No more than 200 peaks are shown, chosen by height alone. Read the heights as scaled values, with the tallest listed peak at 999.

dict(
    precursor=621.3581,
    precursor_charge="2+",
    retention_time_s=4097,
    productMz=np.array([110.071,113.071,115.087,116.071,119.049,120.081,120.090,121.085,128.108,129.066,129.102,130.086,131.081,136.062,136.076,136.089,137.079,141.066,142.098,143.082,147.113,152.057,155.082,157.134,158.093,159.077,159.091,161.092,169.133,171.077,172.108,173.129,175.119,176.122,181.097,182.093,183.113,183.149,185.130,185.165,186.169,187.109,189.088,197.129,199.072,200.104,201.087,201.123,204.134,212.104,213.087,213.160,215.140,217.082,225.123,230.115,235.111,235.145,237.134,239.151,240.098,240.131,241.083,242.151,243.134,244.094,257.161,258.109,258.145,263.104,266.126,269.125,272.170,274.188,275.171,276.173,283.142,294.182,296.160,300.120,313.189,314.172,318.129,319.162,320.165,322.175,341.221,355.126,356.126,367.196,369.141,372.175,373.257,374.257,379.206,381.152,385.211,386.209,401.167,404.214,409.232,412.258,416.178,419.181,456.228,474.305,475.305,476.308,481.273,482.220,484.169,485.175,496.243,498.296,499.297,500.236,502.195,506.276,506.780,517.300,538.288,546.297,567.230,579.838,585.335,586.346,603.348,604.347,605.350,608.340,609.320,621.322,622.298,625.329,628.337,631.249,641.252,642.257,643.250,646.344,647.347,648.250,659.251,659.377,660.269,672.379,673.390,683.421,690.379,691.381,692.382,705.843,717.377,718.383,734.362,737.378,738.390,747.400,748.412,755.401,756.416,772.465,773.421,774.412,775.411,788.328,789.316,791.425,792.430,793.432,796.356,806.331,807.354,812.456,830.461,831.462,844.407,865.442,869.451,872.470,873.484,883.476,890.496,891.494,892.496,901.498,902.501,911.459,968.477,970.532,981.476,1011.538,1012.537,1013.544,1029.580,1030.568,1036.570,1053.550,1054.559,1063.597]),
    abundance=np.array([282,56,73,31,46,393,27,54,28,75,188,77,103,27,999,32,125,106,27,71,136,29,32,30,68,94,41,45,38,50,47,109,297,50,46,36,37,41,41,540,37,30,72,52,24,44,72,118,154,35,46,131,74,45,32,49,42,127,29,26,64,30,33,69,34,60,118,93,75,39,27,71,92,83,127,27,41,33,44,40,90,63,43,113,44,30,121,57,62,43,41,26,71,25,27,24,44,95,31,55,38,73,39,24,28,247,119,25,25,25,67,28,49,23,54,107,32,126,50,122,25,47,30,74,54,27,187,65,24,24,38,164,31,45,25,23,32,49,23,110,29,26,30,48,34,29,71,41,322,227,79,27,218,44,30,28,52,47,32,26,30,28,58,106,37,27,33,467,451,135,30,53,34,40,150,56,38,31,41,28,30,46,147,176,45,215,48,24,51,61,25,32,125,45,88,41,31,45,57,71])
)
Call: VIQALAELEQK
Estimated confidence: firm
Modified residues: none | Theoretical neutral mass: 1240.7027 Da | Error: -0.8 ppm | Share of listed intensity explained: 23% | Cleavages seen: 9 of 10 | Protein match: N-acetylmuramoyl-L-alanine amidase (PGLYRP2, Q96PD5) | Neutral mass: 1240.702 Da | Order not shown by the fragments: V1-I2
Fragment matches:
- 129.10: y1-H2O
- 130.09: y1-NH3
- 147.11: y1
- 185.17: a2
- 186.17: a2 13C
- 213.16: b2
- 257.16: y2-H2O
- 258.15: y2-NH3
- 275.17: y2
- 276.17: y2 13C
- 296.16: int. LAE-H2O
- 313.19: int. IQA
- 314.17: int. LAE
- 341.22: b3
- 372.18: int. ELE
- 385.21: int. ALAE
- 404.21: y3
- 412.26: b4
- 500.24: int. ELEQ
- 506.28: y9-H2O^2+
- 506.78: y9-H2O^2+ 13C
- 517.30: y4
- 646.34: y5
- 647.35: y5 13C
- 717.38: y6
- 718.38: y6 13C
- 812.46: y7-H2O
- 830.46: y7
- 831.46: y7 13C
- 901.50: y8
- 902.50: y8 13C
- 1011.54: y9-H2O
- 1012.54: y9-NH3
- 1013.54: y9-NH3 13C

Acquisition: Organism of origin: Homo sapiens. Conditions of this sample: material: urine; method: Orbitrap Exploris 480, FAIMS 3 compensation voltages, 180 min gradient. Enzyme used for proteolysis: trypsin. Precursors were fragmented using HCD.